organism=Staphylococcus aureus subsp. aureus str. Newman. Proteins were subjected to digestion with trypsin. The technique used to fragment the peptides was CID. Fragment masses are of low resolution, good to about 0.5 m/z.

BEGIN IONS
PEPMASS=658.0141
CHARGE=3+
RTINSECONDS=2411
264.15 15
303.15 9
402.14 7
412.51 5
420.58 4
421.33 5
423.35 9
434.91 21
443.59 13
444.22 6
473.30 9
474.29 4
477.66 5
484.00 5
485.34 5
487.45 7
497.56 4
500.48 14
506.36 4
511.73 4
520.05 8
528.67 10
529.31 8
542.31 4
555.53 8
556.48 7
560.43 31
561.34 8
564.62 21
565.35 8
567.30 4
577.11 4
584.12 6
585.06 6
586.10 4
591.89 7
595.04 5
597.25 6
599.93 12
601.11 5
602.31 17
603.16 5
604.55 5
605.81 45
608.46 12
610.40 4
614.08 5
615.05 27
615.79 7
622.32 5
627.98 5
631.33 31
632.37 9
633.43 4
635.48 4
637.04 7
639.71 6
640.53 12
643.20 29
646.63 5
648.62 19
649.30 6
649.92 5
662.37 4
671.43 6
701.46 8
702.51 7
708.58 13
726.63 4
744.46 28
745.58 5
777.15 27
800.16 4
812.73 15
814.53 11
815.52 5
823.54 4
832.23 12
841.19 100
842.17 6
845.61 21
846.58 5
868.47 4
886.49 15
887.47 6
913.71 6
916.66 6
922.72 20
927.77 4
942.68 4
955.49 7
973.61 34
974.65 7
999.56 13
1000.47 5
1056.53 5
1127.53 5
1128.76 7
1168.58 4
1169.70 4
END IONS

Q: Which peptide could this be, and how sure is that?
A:
1) (+57.02)-AYGAHNNTLGATLAGEVKK	fairly confident, 85%

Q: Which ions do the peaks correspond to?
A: a2 = 264.15 | y8++ = 423.35 | y13+++ or b8-H2O++ = 434.91 | y4-H2O = 485.34 | y10++ = 487.45 | b9++ = 500.48 | b10++ = 528.67 | y5 = 560.43 | y5 M+1 = 561.34 | b11++ = 564.62 | b12-H2O++ = 605.81 | b12++ = 615.05 | y6 = 631.33 | y6 M+1 = 632.37 | y14++ = 708.58 | y7 = 744.46 | y7 M+1 = 745.58 | y15++ = 777.15 | y16++ = 812.73 | y17-H2O++ = 832.23 | y17++ = 841.19 | y8 = 845.61 | y8 M+1 = 846.58 | b8-H2O = 868.47 | b8 = 886.49 | b8 M+1 = 887.47 | y9 = 916.66 | y18++ = 922.72 | y10 = 973.61 | y10 M+1 = 974.65 | b9 = 999.56 | b9 M+1 = 1000.47 | b10 = 1056.53 | b11 = 1127.53